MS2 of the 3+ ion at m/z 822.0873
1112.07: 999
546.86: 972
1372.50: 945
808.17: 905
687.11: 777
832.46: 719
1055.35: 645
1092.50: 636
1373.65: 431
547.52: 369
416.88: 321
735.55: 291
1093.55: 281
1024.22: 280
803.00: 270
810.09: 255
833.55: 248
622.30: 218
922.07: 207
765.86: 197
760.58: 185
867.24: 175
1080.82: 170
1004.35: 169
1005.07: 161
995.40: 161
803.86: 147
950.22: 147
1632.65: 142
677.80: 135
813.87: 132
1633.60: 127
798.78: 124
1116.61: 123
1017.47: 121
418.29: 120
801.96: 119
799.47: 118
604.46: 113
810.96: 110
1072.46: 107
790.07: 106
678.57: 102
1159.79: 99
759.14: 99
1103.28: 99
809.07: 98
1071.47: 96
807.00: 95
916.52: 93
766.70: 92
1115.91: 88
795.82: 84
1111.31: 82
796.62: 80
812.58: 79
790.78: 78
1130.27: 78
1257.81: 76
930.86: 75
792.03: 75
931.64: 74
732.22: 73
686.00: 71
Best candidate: LEITFQTTHEGDPYPLGFIASK - secure, 99%
Modified residues: none | Chemical formula: C114H170N26O35 | Calculated mass: 2463.2322 Da | Precursor mass error: +3.2 ppm | Share of listed intensity explained: 59% | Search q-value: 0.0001
Annotated peaks: 416.88: y8^2; 418.29: y4; 546.86: y10^2; 604.46: y11^2 or b5; 622.30: y6; 677.80: b12-18^2; 687.11: b12^2; 732.22: b6; 735.55: b13^2 or y7; 765.86: y14^2; 832.46: y8; 867.24: y16^2; 916.52: b8-18; 922.07: b16^2 or y17-18^2; 930.86: y17^2; 995.40: y9; 1004.35: y18^2; 1024.22: b18^2; 1055.35: y19^2; 1071.47: b9; 1080.82: b19^2; 1092.50: y10; 1093.55: y10 iso1; 1115.91: b20^2; 1159.79: b21^2; 1257.81: b11; 1372.50: b12; 1373.65: b12 iso1; 1632.65: b14; 1633.60: b14 iso1

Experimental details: The study covers Bathymodiolus thermophilus and Bathymodiolus azoricus. The sample: material: gill tissue. The protease used was trypsin. Low-resolution MS/MS; allow 0.5 m/z on fragment masses.